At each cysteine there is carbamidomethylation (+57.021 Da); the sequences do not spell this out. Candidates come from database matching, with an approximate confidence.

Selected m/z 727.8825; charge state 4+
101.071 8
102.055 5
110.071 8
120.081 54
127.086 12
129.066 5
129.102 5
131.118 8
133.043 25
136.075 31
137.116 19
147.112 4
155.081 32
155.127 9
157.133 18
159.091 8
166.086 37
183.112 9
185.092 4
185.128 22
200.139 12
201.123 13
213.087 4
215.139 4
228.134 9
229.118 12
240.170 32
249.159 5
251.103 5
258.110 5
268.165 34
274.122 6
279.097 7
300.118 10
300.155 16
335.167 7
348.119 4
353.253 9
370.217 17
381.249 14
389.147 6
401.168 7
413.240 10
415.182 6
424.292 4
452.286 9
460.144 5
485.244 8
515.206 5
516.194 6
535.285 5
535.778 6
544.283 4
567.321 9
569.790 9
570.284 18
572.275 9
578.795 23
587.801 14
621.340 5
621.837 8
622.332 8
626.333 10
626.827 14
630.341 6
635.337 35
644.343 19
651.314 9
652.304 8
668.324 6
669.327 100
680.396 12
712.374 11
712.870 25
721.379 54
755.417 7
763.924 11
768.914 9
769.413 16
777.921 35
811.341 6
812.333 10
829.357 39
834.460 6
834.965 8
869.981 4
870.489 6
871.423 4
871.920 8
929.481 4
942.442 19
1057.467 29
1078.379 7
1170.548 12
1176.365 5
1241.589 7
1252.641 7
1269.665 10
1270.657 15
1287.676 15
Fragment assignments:
y1	155.127
y3	370.217
y4	485.244
y5	572.275
y6	669.327
y6++	335.167
y7	829.357
y7++	415.182
y8	942.442
y9	1057.467
y10	1170.548
y11	1241.589
b2	228.134
b6	622.332
b11++	544.283
b12++	587.801
b13	1287.676
b13++	644.343
b15++	721.379
b16++	777.921
b17++	834.460
b18++	869.981
y1-H2O	137.116
y6-H2O	651.314
y6-NH3	652.304
y7-H2O	811.341
y7-NH3	812.333
b12-H2O++	578.795
b13-H2O	1269.665
b13-NH3	1270.657
b13-H2O++	635.337
b15-H2O++	712.374
b15-NH3++	712.870
b16-H2O++	768.914
b16-NH3++	769.413
a1	101.071
a2	200.139
PG-CO internal	127.086
PG internal	155.081
LA-CO internal	157.133
SI-H2O internal	183.112
PS internal	185.092
LA internal	185.128
SI internal	201.123
LD internal	229.118
IPG internal	268.165
LC internal	274.122
PSD internal	300.118
ALD internal	300.155
IPGI internal	381.249
DLC internal	389.147
PSDT internal	401.168
LALD internal	413.240
PGILA internal	452.286
PSDTN internal	515.206
immonium H	110.071
immonium C(cam)	133.043
b17++ iso1	834.965
b18++ iso1	870.489
Interpretation: QVASHVGLHSASIPGILALDLCPSDTNK[+8.0142]
Assignment confidence: firm
Matched intensity: 70%
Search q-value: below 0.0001
Taxon: Homo sapiens
Residues the ladder does not order: Q1-V2, A3-V6, G7-A11, P14-G15, T26-N27

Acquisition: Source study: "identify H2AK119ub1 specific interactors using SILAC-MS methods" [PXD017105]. In terms of species, the sample is from Homo sapiens. Sample details: strain: HEK293T; material: nuclear extract pull-down; extract: mononucleosome pull-down, in-gel digest; bait: H2AK119ub1 mononucleosome and unmodified H2A mononucleosome mixed. Digestion: trypsin. Acquisition: HCD on Q Exactive.